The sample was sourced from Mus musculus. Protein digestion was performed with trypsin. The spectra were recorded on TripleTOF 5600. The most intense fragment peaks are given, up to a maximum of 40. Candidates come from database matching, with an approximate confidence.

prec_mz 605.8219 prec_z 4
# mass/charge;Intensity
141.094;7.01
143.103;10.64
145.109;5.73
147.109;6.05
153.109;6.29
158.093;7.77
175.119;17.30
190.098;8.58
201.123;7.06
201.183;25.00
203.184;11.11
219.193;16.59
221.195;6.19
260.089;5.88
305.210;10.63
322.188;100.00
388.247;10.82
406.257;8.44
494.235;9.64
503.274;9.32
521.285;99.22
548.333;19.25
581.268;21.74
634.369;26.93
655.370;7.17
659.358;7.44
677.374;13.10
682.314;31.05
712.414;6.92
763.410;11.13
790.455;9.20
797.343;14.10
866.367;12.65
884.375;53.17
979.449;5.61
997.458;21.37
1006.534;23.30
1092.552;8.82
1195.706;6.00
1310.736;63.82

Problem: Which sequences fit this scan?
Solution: [iTRAQ8plex]-TDLEK[iTRAQ8plex]DIISDTSGDFR (prob. 0.99)

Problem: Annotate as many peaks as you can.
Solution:
- y1-NH3, 158.09
- y1, 175.12
- internal IS, 201.12
- internal SGD, 260.09
- whole tag, 305.21
- y2, 322.19
- b1, 406.26
- y4, 494.24
- b2-H2O, 503.27
- b2, 521.29
- internal K[iTRAQ8plex]D, 548.33
- y5, 581.27
- b3, 634.37
- internal EK[iTRAQ8plex]D, 677.37
- y6, 682.31
- b7 2+, 712.41
- b4, 763.41
- internal DLEK[iTRAQ8plex], 790.46
- y7, 797.34
- y8-H2O, 866.37
- y8, 884.38
- y9-H2O, 979.45
- y9, 997.46
- b5, 1195.71
- b6, 1310.74

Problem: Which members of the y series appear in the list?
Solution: y1, y2, y4, y5, y6, y7, y8 and y9.

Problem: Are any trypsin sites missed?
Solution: Yes: after K5 (1 in all).